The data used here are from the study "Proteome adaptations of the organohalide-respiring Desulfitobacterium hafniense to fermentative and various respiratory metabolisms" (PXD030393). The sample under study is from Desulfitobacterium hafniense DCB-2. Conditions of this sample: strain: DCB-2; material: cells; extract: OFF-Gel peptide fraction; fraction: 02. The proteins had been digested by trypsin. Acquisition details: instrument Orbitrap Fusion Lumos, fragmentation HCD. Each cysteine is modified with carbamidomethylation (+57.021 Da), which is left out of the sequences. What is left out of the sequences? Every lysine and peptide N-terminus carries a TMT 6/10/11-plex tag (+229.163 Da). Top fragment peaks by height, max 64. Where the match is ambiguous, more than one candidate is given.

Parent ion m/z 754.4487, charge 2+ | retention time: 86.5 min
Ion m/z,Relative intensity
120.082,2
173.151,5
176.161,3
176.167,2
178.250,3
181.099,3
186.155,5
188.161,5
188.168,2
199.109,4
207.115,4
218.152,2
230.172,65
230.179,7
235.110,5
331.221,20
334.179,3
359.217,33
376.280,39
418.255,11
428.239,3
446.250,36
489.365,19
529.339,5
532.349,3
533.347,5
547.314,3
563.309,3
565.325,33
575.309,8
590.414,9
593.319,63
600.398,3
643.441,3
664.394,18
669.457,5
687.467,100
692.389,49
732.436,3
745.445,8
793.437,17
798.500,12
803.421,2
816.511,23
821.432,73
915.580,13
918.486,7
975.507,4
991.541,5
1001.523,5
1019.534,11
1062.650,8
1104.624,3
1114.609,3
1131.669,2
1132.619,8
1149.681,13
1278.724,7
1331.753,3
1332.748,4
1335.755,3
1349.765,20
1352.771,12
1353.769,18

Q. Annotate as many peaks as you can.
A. [(376.280, "y1 +K"), (489.365, "y2 +L"), (590.414, "y3 +T"), (687.467, "y4 +P"), (816.511, "y5 +E"), (915.580, "y6 +V"), (1062.650, "y7 +F"), (1149.681, "y8 +S"), (359.217, "b1 +E"), (446.250, "b2 +S"), (593.319, "b3 +F"), (692.389, "b4 +V"), (821.432, "b5 +E"), (918.486, "b6 +P"), (1019.534, "b7 +T"), (1132.619, "b8 +L"), (669.457, "y4-H2O"), (798.500, "y5-H2O"), (1131.669, "y8-H2O"), (428.239, "b2-H2O"), (575.309, "b3-H2O"), (803.421, "b5-H2O"), (1001.523, "b7-H2O"), (1114.609, "b8-H2O"), (331.221, "a1"), (418.255, "a2"), (565.325, "a3"), (664.394, "a4"), (793.437, "a5"), (991.541, "a7"), (1104.624, "a8"), (745.445, "parent-H2O^2"), (181.099, "int PT-H2O"), (199.109, "int PT"), (207.115, "int SF-CO"), (235.110, "int SF"), (334.179, "int SFV"), (120.082, "imm(F)"), (230.172, "whole tag")]

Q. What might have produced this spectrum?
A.
* ESFVEPTLK | 0.99